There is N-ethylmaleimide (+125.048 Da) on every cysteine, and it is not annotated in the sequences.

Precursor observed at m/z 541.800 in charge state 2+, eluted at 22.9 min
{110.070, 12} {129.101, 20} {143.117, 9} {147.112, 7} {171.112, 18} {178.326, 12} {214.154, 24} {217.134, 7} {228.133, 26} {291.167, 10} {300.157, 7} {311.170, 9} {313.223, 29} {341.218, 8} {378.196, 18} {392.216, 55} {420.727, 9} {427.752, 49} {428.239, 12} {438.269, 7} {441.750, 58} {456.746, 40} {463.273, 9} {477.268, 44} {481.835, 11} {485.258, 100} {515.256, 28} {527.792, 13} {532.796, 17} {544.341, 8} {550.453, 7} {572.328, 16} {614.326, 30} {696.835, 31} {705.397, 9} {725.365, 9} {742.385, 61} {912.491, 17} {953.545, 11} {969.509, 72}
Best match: IGGIQVHSSGK
Certainty: 99%
Close rivals: none found
Intensity explained: 59%; Bonds covered: 9 of 10; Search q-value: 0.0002
Explained peaks:
ion	m/z
imm. H	110.07
y1-H2O	129.10
a2	143.12
y1	147.11
b2	171.11
b3	228.13
y3	291.17
a4	313.22
b4	341.22
y4	378.20
y8^2+	428.24
y9^2+	456.75
y10^2+	485.26
y5	515.26
parent-H2O^2+	532.80
y6	614.33
b7	705.40
y7-NH3	725.37
y7	742.39
y9	912.49
y10	969.51

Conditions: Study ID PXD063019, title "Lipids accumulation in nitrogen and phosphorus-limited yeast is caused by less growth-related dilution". The study covers Yarrowia lipolytica and Rhodotorula toruloides. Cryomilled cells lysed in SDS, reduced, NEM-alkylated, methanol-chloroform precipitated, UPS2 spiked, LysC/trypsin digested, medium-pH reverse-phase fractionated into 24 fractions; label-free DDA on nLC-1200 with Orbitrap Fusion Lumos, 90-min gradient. Protease used: trypsin. Fragmentation was done with HCD.